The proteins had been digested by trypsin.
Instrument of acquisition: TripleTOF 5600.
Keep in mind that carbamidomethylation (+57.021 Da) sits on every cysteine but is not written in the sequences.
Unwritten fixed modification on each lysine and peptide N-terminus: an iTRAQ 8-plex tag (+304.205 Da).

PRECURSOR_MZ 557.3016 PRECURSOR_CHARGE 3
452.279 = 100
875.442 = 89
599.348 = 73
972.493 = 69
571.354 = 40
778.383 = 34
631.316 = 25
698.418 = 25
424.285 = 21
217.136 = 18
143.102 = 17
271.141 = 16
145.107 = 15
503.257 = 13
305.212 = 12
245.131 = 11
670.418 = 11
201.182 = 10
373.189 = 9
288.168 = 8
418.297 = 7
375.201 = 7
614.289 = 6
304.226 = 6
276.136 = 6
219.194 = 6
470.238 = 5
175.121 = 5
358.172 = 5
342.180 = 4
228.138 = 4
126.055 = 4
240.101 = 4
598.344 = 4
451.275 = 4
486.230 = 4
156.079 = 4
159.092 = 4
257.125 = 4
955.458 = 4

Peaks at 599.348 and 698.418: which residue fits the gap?
That is a gap of 99.070, so it matches valine (V) (residue mass 99.068).

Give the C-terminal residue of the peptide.
Arginine, R.

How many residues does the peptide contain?
Residues: 11.

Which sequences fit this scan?
FFVPPFQQSP[+15.9949]R
Estimated confidence: highly likely
Other candidates: none

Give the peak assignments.
175.121 [y1] | 288.168 [y2] | 375.201 [y3] | 503.257 [y4] | 631.316 [y5] | 778.383 [y6] | 875.442 [y7] | 972.493 [y8] | 452.279 [b1] | 599.348 [b2] | 698.418 [b3] | 271.141 [y2-NH3] | 358.172 [y3-NH3] | 486.230 [y4-NH3] | 614.289 [y5-NH3] | 955.458 [y8-NH3] | 424.285 [a1] | 571.354 [a2] | 670.418 [a3] | 217.136 [PF-CO internal] | 245.131 [PF internal] | 257.125 [QQ internal] | 276.136 [FQ internal] | 342.180 [PPF internal] | 373.189 [PFQ internal] | 470.238 [PPFQ internal] | 305.212 [tag ion]

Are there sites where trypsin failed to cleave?
Missed cleavages: none.

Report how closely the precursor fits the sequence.
Theoretical m/z 557.3050; mass error -6.0 ppm.